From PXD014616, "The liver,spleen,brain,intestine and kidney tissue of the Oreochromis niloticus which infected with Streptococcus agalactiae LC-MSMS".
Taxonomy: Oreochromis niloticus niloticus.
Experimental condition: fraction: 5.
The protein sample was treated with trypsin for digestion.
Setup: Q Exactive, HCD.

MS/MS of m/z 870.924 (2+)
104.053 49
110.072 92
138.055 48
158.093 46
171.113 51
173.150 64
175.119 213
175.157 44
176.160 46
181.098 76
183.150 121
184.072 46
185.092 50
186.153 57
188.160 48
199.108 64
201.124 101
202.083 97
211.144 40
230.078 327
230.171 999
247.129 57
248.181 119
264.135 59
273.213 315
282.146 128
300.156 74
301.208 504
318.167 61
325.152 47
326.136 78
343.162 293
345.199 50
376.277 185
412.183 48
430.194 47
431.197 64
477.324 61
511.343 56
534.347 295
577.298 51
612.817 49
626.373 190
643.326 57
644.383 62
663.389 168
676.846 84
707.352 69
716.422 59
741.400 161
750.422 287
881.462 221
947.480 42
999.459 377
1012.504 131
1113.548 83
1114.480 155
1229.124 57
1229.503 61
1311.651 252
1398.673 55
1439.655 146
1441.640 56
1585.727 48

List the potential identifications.
NDLSPTTMMSEGTK[TMT6plex]
Estimated probability: 99%
Lower-ranked matches: none close

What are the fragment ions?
{"230.171": "cleaved tag", "230.078": "b2", "534.347": "y3", "343.162": "b3", "750.422": "y5", "1311.651": "y10", "881.462": "y6", "376.277": "y1", "663.389": "y4", "1012.504": "y7", "282.146": "int(PTT-H2O)", "202.083": "a2", "1113.548": "y8", "326.136": "b3-NH3", "300.156": "int(PTT)", "431.197": "int(PTTM)", "477.324": "y2", "1398.673": "y11", "104.053": "Imm-M", "412.183": "b4-H2O", "430.194": "b4", "325.152": "b3-H2O"}

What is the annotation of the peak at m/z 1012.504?
That peak, m/z 1012.504, is y7: the last 7 residues (MMSEGTK), charge 1+.

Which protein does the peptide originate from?
Biliverdin reductase B (BLVRB, A0A669DAL7), residues 93 to 106.